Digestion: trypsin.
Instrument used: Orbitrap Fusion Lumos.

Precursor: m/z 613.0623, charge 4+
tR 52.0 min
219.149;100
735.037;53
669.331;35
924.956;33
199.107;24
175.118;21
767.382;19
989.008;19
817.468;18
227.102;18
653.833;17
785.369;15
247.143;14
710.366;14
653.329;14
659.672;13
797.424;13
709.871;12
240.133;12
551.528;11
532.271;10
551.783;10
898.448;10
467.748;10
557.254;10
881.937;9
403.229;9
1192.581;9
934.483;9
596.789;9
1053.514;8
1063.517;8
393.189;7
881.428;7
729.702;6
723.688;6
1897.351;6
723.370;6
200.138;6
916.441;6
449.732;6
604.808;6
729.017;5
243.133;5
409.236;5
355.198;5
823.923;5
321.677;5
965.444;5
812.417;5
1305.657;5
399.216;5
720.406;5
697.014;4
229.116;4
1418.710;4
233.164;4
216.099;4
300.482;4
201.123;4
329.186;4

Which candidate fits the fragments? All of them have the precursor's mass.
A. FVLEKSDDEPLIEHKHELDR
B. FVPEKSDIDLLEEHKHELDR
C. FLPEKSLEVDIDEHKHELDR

Answer: B

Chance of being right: 99%
Assigned peaks:
- a2, 219.149
- y18³⁺, 735.037
- y5, 669.331
- y15²⁺, 924.956
- int(PE-CO), 199.107
- y1, 175.118
- y12²⁺, 767.382
- y16²⁺, 989.008
- int(PE), 227.102
- y10²⁺ M+1, 653.833
- b2, 247.143
- y11²⁺ M+1, 710.366
- y10²⁺, 653.329
- y16³⁺, 659.672
- y6, 797.424
- y11²⁺, 709.871
- y18⁴⁺, 551.528
- y4, 532.271
- y18⁴⁺ M+1, 551.783
- y7²⁺, 467.748
- int(PEKSD), 557.254
- y14²⁺ M+1, 881.937
- y3, 403.229
- y9, 1192.581
- y7, 934.483
- y9²⁺, 596.789
- y17²⁺, 1053.514
- y8, 1063.517
- b7-H2O²⁺, 393.189
- y14²⁺, 881.428
- y15-NH3²⁺, 916.441
- b8-H2O²⁺, 449.732
- int(LE), 243.133
- int(PEK), 355.198
- y13²⁺, 823.923
- y10, 1305.657
- y6²⁺, 399.216
- int(DI), 229.116
- int(DI-CO), 201.123